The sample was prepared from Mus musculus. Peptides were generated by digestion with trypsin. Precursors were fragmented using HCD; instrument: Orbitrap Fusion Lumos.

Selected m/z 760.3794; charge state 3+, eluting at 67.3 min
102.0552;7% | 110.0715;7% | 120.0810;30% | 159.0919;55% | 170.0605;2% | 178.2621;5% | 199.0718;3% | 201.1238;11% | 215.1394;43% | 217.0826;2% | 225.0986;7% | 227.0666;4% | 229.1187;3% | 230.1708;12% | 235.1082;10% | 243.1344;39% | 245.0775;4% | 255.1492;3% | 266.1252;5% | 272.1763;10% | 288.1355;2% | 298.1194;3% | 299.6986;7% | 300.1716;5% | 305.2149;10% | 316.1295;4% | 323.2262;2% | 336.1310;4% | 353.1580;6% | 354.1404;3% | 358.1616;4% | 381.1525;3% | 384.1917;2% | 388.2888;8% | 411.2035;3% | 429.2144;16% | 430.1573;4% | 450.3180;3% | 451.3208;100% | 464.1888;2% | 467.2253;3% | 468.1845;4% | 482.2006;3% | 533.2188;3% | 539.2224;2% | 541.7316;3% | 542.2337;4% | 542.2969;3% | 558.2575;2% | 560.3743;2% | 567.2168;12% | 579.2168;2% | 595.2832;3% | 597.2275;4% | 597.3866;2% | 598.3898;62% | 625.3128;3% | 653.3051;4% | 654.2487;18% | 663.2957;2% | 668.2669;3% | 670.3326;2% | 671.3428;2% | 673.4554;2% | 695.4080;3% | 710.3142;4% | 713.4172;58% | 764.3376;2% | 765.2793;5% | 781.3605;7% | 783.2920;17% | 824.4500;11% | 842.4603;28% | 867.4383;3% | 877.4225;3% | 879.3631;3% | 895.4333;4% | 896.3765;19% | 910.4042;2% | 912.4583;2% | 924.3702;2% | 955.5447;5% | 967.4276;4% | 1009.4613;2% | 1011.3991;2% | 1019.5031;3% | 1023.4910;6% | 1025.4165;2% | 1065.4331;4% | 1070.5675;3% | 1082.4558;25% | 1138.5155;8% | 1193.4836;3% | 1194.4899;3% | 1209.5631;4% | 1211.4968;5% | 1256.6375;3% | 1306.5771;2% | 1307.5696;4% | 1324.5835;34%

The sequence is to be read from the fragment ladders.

For the precursor at m/z 760.3794 in charge state 3+, the neutral mass is 2278.116 Da.

Reading from the C-terminal end, the y series starts at water plus a proton (19.018):
y1 451.3208: +432.3030 = K(+304.21)
y2 598.3898: +147.0690 = F
y3 713.4172: +115.0274 = D
y4 842.4603: +129.0431 = E
y5 955.5447: +113.0844 = L/I
y6 1070.5675: +115.0228 = D
y? 1256.6375: +186.0700 = possibly W, or A + D, or E + G
Mass difference, last y ion to MH+: 1022.49 = an unresolved gap

The b series goes from the N-terminus, and its starting value is a proton (1.007):
b2 243.1344: +242.1271 = possibly E + L/I
b3 429.2144: +186.0800 = W
b4 542.2969: +113.0825 = L/I
b5 671.3428: +129.0459 = E
b7 895.4333: +224.0905 = possibly H + S
b8 1023.4910: +128.0577 = Q
b9 1138.5155: +115.0245 = D
b10 1209.5631: +71.0476 = A
b11 1324.5835: +115.0204 = D

Putting the steps together: {242.1271}WLE{224.0905}QDADLEDFK(tmtpro). This is not a full sequence. Any L could be I.

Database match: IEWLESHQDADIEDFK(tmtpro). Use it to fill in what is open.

IE weighs 242.127, for the gap of 242.1271.
SH weighs 224.091, for the gap of 224.0905.
The peptide's calculated mass is 2278.108 Da.

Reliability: 0.99
Peak annotations:
ion	m/z
imm. E	102.0552
imm. H	110.0715
imm. F	120.0810
imm. W	159.0919
internal ES-H2O	199.0718
internal DI-CO	201.1238
a(2)	215.1394
internal ES	217.0826
internal SH	225.0986
internal ED-H2O	227.0666
internal DI	229.1187
b(2)	243.1344
internal ED	245.0775
internal HQ	266.1252
internal WL-CO	272.1763
internal EW-CO	288.1355
internal EW-H2O	298.1194
y(2)(2+)	299.6986
internal WL	300.1716
tag ion	305.2149
internal EW	316.1295
internal ESH-H2O	336.1310
internal SHQ	353.1580
internal ESH	354.1404
internal DIE	358.1616
internal HQD	381.1525
b(3)-H2O	411.2035
b(3)	429.2144
internal QDAD	430.1573
y(1)	451.3208
internal LESH	467.2253
internal SHQD	468.1845
internal ESHQ	482.2006
b(4)	542.2969
internal EWLE	558.2575
y(2)	598.3898
b(5)	671.3428
y(3)-H2O	695.4080
y(3)	713.4172
y(4)-H2O	824.4500
y(4)	842.4603
a(7)	867.4383
b(7)-H2O	877.4225
b(7)	895.4333
y(5)	955.5447
b(8)	1023.4910
y(6)	1070.5675
b(9)	1138.5155
b(10)	1209.5631
y(8)	1256.6375
b(11)-H2O	1306.5771
b(11)	1324.5835